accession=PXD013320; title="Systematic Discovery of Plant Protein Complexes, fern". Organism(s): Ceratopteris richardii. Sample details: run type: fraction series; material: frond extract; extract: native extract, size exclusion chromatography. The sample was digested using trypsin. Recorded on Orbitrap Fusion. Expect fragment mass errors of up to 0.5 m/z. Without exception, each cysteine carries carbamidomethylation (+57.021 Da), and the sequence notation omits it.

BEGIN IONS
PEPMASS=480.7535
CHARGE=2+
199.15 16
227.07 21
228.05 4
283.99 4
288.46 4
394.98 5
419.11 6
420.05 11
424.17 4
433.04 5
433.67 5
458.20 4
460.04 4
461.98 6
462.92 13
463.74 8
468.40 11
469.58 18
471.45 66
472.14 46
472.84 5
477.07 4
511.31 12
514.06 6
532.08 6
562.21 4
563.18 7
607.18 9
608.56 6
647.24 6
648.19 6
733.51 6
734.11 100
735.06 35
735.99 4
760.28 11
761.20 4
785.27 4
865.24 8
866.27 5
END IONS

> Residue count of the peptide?
8 amino acid residues.

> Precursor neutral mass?
Mass (neutral) 959.492 Da, computed as (m/z − 1.00728) × 2.

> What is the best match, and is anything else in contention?
LLSDLEDR
Confidence in the match: 0.99

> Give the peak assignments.
a2 = 199.15, b2 = 227.07, y3 = 419.11, y7++ = 424.17, parent-H2O++ = 471.45, y4 = 532.08, y5 = 647.24, y6 = 734.11, y6 iso1 = 735.06

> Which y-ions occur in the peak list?
y3, y4, y5, y6 and y7.

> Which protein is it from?
TPM domain-containing protein (KP509_05G027600, A0A8T2USN3), residues 133 to 140.

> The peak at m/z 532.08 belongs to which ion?
The peak at m/z 532.08 comes from y4, that is, the last 4 residues (LEDR), charge 1+.

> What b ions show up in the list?
b2.